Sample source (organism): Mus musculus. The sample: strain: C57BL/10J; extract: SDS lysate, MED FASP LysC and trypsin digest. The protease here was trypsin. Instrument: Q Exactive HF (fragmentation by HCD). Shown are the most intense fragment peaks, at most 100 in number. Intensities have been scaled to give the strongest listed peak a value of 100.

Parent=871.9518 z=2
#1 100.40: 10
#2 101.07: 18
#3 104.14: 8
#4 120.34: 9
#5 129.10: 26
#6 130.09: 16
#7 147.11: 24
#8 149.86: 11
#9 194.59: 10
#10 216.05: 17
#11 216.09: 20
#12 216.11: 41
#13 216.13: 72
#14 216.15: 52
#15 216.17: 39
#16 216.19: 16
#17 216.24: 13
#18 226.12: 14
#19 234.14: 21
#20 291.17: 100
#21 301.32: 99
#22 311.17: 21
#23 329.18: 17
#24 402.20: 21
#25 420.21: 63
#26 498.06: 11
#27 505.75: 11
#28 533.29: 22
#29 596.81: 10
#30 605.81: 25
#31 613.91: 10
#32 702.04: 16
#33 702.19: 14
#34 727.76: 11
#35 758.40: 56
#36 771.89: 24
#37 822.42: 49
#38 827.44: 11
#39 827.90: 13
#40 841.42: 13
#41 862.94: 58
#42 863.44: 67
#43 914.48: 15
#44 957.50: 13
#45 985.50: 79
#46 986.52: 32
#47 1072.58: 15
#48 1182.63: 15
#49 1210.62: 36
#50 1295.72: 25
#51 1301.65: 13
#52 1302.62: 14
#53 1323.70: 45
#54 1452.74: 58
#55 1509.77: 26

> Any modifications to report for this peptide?
Negative.

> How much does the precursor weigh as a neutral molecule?
1741.889 Da, i.e. (m/z − 1.00728) × 2.

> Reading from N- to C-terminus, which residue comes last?
It is lysine (K).

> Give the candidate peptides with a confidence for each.
1. VTQINDRSAPQIEGSK	secure

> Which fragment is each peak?
291.17 → y3
985.50 → b9
216.13 → y2-H2O
863.44 → precursor-NH3++
420.21 → y4
1452.74 → b13
862.94 → precursor-H2O++
758.40 → y7
822.42 → y15++
1323.70 → b12
1210.62 → b11
129.10 → y1-H2O
1509.77 → b14
605.81 → b11++
147.11 → y1
771.89 → y14++
533.29 → y5
402.20 → y4-H2O
234.14 → y2
311.17 → b3-H2O
101.07 → imm. Q
329.18 → b3
130.09 → y1-NH3
1072.58 → y10
914.48 → b8
1182.63 → a11
226.12 → internal-PQ
1301.65 → y12
827.44 → b7
596.81 → b11-H2O++

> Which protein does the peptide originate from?
WAS/WASL-interacting protein family member 3 (Wipf3, P0C7L0), residues 73 to 88.

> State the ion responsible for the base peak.
The signal at m/z 291.17 is annotated y3: the last 3 residues (GSK), charge 1+.

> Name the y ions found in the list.
y1, y2, y3, y4, y5, y7, y10, y12, y14 and y15.